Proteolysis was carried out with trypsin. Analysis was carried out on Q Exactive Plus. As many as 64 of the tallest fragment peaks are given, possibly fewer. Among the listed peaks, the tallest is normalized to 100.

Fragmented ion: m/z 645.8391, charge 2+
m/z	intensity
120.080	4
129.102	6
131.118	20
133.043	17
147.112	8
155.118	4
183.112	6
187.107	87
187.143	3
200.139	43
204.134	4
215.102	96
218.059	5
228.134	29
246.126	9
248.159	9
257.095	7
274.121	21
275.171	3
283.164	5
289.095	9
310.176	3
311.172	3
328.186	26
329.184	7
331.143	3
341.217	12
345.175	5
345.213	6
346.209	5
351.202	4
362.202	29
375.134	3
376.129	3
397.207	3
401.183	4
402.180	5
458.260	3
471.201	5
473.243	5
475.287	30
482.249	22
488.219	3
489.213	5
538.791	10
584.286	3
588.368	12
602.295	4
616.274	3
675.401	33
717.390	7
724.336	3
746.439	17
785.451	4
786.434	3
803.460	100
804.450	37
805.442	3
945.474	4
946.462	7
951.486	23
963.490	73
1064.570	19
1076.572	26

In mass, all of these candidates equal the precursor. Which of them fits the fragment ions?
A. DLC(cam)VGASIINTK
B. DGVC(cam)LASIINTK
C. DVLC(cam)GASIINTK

Candidate C, DVLC(cam)GASIINTK. The counts of b and y ions that match are 10 for A, 8 for B and 16 for C.

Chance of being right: 0.99
Matched peaks:
y8 803.460
b2 215.102
a2 187.107
y9 963.490
IN-CO internal 200.139
y6 675.401
y4 475.287
y3 362.202
IN internal 228.134
y10 1076.572
b3 328.186
y9++ 482.249
LC(cam) internal 274.121
imm(C(cam)) 133.043
y7 746.439
y5 588.368
IIN internal 341.217
y10++ 538.791
C(cam)GA internal 289.095
y2 248.159
LC(cam)-CO internal 246.126
y1 147.112
INT internal 329.184
y9-NH3 946.462
y1-H2O 129.102
LC(cam)GA internal 402.180
y9-H2O++ 473.243
C(cam)G internal 218.059
y3-NH3 345.175
y8-H2O 785.451
y9-H2O 945.474
y4-NH3 458.260
LC(cam)G internal 331.143
y8-NH3 786.434
INT-H2O internal 311.172
C(cam)GAS internal 376.129
b6 616.274
b3-H2O 310.176
b4 488.219